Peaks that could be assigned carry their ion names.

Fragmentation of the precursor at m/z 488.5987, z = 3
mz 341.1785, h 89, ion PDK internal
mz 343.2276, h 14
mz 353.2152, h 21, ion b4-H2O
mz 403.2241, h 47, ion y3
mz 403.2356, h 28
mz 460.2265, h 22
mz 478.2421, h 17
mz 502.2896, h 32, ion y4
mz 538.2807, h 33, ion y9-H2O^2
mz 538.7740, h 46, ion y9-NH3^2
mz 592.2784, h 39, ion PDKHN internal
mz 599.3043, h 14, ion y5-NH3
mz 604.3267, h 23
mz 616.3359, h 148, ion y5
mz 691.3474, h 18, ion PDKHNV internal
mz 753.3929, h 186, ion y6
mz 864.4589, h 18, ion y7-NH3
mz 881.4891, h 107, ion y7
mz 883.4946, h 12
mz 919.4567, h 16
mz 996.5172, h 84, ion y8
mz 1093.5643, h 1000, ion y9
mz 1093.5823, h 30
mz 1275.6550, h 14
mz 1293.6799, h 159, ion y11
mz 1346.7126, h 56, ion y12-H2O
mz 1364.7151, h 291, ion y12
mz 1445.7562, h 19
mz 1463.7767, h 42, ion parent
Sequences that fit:
1) VASIPDKHNVLDR - 0.99
PTMs: none; Elemental formula: C63H106N20O20; Theoretical neutral mass: 1462.7892 Da; Error: -10.2 ppm; Share of listed intensity explained: 93%; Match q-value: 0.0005; Neutral mass: 1462.774 Da; Specificity: one end was not made by the enzyme; Order not fixed by the main ion series: S3-I4, L11-R13

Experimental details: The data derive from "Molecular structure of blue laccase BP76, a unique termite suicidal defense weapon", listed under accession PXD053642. The sample comes from Neocapritermes taracua. The digesting enzyme was trypsin. Instrument for these spectra: timsTOF SCP.